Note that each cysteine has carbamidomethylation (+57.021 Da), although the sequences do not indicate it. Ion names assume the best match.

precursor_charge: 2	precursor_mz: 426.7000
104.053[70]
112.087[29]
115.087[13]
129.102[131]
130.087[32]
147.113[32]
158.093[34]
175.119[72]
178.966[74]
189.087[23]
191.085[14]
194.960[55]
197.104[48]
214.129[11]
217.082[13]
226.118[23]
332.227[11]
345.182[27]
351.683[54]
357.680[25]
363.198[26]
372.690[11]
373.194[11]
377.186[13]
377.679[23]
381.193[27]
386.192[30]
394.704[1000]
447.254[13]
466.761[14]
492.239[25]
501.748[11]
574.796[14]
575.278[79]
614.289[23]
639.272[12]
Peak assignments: 175.12 -> y1, 363.20 -> y3, 492.24 -> y4, 639.27 -> y5, 214.13 -> b2, 158.09 -> y1-NH3, 575.28 -> y5-CH4SO, 197.10 -> b2-NH3, 614.29 -> b6-CH4SO, 394.70 -> prec-CH4SO²⁺, 104.05 -> Imm-M, 112.09 -> Imm-R-NH3
Candidate: GRM[+15.9949]ESTR (confidence 0.90)
Elemental formula: C31H57N13O13S
Calculated mass: 851.3920 Da
Mass error: -7.6 ppm
Bonds covered: 4 of 6

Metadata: Species of origin: Homo sapiens. Recorded for this sample: run type: fraction series; material: kidney cortex biopsy, pooled; fraction: gel slice 19. Digestion of the proteins employed trypsin. Source instrument: Q Exactive HF.